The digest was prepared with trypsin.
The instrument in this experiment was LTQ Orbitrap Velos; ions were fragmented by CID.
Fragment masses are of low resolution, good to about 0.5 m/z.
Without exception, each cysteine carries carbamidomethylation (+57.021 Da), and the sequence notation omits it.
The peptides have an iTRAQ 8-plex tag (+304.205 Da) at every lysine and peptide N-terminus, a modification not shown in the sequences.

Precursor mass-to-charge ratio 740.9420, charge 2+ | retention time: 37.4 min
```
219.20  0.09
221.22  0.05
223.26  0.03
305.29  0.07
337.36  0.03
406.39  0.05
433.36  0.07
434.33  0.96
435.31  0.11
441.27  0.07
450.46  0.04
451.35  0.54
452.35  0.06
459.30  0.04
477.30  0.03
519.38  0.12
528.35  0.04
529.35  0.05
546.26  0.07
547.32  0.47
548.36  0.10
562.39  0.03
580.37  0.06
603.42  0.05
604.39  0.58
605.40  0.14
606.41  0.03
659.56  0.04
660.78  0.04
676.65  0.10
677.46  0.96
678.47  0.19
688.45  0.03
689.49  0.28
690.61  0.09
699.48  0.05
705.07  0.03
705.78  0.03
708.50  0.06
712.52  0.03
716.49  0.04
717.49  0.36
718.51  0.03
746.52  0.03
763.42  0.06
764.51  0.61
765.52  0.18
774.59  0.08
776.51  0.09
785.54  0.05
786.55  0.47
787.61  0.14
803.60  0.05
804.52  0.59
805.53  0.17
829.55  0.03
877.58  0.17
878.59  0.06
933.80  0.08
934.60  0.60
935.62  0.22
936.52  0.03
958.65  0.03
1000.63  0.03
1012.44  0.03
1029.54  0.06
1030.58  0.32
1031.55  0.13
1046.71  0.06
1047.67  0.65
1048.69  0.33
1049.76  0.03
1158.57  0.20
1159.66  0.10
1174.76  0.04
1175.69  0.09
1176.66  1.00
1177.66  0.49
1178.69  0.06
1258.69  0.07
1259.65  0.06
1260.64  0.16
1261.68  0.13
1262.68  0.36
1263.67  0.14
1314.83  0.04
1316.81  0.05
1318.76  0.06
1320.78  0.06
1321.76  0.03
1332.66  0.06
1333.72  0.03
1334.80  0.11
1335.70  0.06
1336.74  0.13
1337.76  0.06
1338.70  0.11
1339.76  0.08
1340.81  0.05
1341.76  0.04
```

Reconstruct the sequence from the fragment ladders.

A neutral mass of 1479.869 Da follows from the precursor at m/z 740.9420 with charge 2+.

Here is the y series, read from the C-terminus and starting from water plus a proton (19.018):
y1 451.35: +432.33 = K(+304.21)
y2 580.37: +129.02 = E
y3 677.46: +97.09 = P
y4 764.51: +87.05 = S
y5 877.58: +113.07 = L/I
y6 934.60: +57.02 = G
y7 1047.67: +113.07 = L/I
From the last y ion to the intact peptide (MH+): 433.21 = E with the terminal +304.21

b-ion ladder, read starting at the N-terminus, from a single proton (1.007):
b1 434.33: +433.32 = E with the terminal +304.21
b2 547.32: +112.99 = L/I
b3 604.39: +57.07 = G
b4 717.49: +113.10 = L/I
b5 804.52: +87.03 = S
b7 1030.58: +226.06 = maybe E + P, or L/I + L/I; order not shown
Last b ion to MH+ minus water: 432.29 = K(+304.21)

The peptide assignment is ELGLSPEK, for which the calculated mass is 1479.876 Da. The mass differences alone cannot distinguish L from I.

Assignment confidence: confident, 99%
Peak identities: 451.35 -> y1 | 580.37 -> y2 | 677.46 -> y3 | 764.51 -> y4 | 877.58 -> y5 | 934.60 -> y6 | 1047.67 -> y7 | 434.33 -> b1 | 547.32 -> b2 | 604.39 -> b3 | 717.49 -> b4 | 804.52 -> b5 | 1030.58 -> b7 | 433.36 -> y1-H2O | 562.39 -> y2-H2O | 746.52 -> y4-H2O | 529.35 -> b2-H2O | 699.48 -> b4-H2O | 786.55 -> b5-H2O | 406.39 -> a1 | 519.38 -> a2 | 689.49 -> a4 | 776.51 -> a5 | 435.31 -> b1 M+1 | 452.35 -> y1 M+1 | 548.36 -> b2 M+1 | 605.40 -> b3 M+1 | 678.47 -> y3 M+1 | 718.51 -> b4 M+1 | 765.52 -> y4 M+1 | 787.61 -> b5-H2O M+1 | 805.53 -> b5 M+1 | 878.59 -> y5 M+1 | 935.62 -> y6 M+1 | 1031.55 -> b7 M+1 | 1048.69 -> y7 M+1